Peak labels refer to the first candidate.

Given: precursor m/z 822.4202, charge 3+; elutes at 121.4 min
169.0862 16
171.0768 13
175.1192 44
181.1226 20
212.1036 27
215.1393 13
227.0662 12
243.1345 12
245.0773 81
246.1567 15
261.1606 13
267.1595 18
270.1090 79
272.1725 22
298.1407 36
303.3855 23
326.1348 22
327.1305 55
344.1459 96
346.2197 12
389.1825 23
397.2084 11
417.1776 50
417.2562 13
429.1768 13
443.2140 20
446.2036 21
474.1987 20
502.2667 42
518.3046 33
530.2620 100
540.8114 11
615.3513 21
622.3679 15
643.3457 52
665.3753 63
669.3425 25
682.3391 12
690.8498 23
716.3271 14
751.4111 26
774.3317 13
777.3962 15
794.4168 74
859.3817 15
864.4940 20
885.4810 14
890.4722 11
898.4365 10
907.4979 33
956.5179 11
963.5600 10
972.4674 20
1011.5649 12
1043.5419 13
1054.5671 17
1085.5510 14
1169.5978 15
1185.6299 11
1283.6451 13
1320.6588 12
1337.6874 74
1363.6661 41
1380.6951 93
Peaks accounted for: 530.2620 (int PGDFL), 344.1459 (b3), 1380.6951 (y11), 245.0773 (b2), 270.1090 (int PGD), 794.4168 (y6), 665.3753 (y5), 327.1305 (int PND), 643.3457 (int PGDFLI), 417.1776 (int PGDF), 175.1192 (y1), 1363.6661 (y11-NH3), 518.3046 (y4), 907.4979 (y7), 212.1036 (int PN), 690.8498 (y11++), 326.1348 (b3-H2O), 972.4674 (b9), 474.1987 (int PNDF), 443.2140 (b4), 1054.5671 (y8), 777.3962 (y6-NH3), 859.3817 (b8), 1169.5978 (y9), 246.1567 (y2), 1085.5510 (b10), 716.3271 (int PNDFLE), 1283.6451 (y10), 417.2562 (y3), 215.1393 (int LE-CO), 261.1606 (int FL), 682.3391 (y11-NH3++), 227.0662 (b2-H2O), 243.1345 (int LE), 890.4722 (y7-NH3)
Leading candidate: EDVVPGDFLIPNDFLEFTK[+43.0058]AR - 90%
Formula: C113H169N27O35 | Theoretical neutral mass: 2464.2274 Da | Mass error: +4.6 ppm | Intensity explained: 68% | Cleavages seen: 16 of 20 | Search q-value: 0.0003

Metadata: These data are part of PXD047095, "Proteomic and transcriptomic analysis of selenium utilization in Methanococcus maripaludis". Sample from Methanococcus maripaludis. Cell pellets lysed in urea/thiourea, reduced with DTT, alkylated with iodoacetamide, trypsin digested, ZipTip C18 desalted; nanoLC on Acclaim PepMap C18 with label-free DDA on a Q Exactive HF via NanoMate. Sample details: strain: JJ (DSM 2067); genome: CP026606; material: cells; medium: McSe medium. Peptides were produced with trypsin as the protease. Precursors were fragmented using HCD.